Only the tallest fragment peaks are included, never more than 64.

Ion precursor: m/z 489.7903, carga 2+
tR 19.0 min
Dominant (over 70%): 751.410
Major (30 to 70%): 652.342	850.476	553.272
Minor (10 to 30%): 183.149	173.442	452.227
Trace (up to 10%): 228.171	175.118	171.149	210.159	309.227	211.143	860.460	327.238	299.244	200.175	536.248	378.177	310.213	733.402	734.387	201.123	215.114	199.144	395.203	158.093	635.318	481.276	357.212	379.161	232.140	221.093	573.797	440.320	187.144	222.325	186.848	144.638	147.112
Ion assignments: 175.118 (y1 +R); 232.140 (y2 +G); 395.203 (y3 +Y); 452.227 (y4 +G); 553.272 (y5 +T); 652.342 (y6 +V); 751.410 (y7 +V); 850.476 (y8 +V); 228.171 (b2 +KV); 327.238 (b3 +V); 158.093 (y1-17); 215.114 (y2-17); 378.177 (y3-17); 536.248 (y5-17); 635.318 (y6-17); 733.402 (y7-18); 734.387 (y7-17); 210.159 (b2-18); 211.143 (b2-17); 309.227 (b3-18); 310.213 (b3-17); 200.175 (a2); 299.244 (a3); 481.276 (p-17(2+)); 171.149 (int VV-28); 199.144 (int VV); 201.123 (int VT); 221.093 (int GY); 357.212 (int VVTG); 379.161 (int TGYG)
Candidate: KVVVTGYGR - 99%
Mods: none; Calculated mass: 977.5658 Da; Mass error: +0.2 ppm; Share of listed intensity explained: 86%; Source protein: 2-hydroxyisocaproyl-CoA dehydratase activator (hadI, Q5U925); Position in protein: 59-67; Measured neutral mass: 977.566 Da

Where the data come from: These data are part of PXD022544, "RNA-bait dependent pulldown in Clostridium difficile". Source organism: Clostridioides difficile 630. The protease used was trypsin. Spectra from Orbitrap Fusion, fragmentation method HCD.